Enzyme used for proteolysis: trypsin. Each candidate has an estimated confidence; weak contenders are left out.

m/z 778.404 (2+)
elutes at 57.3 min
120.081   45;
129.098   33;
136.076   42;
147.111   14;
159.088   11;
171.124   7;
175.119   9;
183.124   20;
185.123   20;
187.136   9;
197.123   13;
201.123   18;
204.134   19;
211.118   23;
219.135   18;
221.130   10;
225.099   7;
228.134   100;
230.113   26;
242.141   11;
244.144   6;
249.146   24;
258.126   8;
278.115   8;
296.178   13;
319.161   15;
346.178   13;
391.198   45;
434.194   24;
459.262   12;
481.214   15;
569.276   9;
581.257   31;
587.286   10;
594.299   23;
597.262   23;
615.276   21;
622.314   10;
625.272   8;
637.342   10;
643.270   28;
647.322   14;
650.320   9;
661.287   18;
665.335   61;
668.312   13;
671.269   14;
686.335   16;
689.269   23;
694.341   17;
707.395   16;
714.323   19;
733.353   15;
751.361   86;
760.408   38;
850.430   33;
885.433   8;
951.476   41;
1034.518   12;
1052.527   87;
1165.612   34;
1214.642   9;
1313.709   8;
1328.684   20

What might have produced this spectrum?
LNYLTTVGLFDDGK - very strong

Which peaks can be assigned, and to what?
  120.081 F immonium
  136.076 Y immonium
  147.111 y1
  201.123 TV internal
  204.134 y2
  228.134 b2
  278.115 NY internal
  319.161 y3
  391.198 b3
  434.194 y4
  581.257 y5
  694.341 y6
  733.353 y7-H2O
  751.361 y7
  850.430 y8
  951.476 y9
  1034.518 y10-H2O
  1052.527 y10
  1165.612 y11
  1328.684 y12

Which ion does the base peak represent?
You are looking at b2 at m/z 228.134, which corresponds to the first 2 residues (LN), charge 1+.

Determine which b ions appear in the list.
b2 and b3.

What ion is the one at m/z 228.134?
The ion b2 accounts for m/z 228.134: the first 2 residues (LN), charge 1+.

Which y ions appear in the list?
y1, y2, y3, y4, y5, y6, y7, y8, y9, y10, y11 and y12.